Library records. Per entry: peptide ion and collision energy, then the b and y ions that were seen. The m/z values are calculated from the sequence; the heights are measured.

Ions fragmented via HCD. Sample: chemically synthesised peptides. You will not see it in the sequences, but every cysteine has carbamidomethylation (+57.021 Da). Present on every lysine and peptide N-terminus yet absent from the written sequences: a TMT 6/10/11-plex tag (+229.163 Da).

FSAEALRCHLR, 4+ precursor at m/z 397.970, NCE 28
175.12 80 y1
285.50 10 y6(3+)
288.20 40 y2
309.18 90 y7(3+)
352.19 10 y8(3+)
371.20 60 y5(2+)
375.87 20 y9(3+)
377.24 210 b1
427.74 250 y6(2+)
463.26 999 y7(2+)
464.27 609 b2
527.78 769 y8(2+)
535.31 330 b3
563.30 130 y9(2+)
585.29 30 y4
606.82 20 y10(2+)
664.35 70 b4

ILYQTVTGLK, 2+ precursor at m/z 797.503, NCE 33
343.25 999 b1
376.28 529 y1
456.34 789 b2
489.36 130 y2
546.38 400 y3
619.40 440 b3
647.43 659 y4
746.50 290 y5
747.46 420 b4
847.55 440 y6
848.51 340 b5
947.58 240 b6
975.60 350 y7
1048.62 170 b7
1105.65 90 b8
1138.67 370 y8
1218.73 110 b9
1251.75 400 y9

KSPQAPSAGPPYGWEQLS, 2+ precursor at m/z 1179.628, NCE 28
347.19 50 y3
476.24 30 y4
587.43 340 b1
641.88 170 b9(2+)
674.46 380 b2
690.41 110 b10(2+)
738.93 70 b11(2+)
820.46 300 b12(2+)
848.97 330 b13(2+)
899.57 320 b4
942.01 250 b14(2+)
970.61 999 b5
1006.54 440 b15(2+)
1070.57 669 b16(2+)
1076.50 490 y9
1127.11 599 b17(2+)
1133.53 300 y10
1154.69 210 b7
1204.56 50 y11
1225.73 430 b8
1282.75 579 b9
1379.80 50 b10
1388.65 280 y13
1459.69 40 y14
1639.92 40 b12

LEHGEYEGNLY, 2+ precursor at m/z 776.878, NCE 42
182.08 60 y1
295.17 30 y2
343.25 240 b1
398.21 999 b5(2+)
472.30 999 b2
479.75 180 b6(2+)
544.27 60 b7(2+)
572.78 50 b8(2+)
609.36 310 b3
666.38 230 b4
795.42 330 b5
958.48 40 b6
1087.53 20 b7
1144.55 20 b8
1258.59 10 b9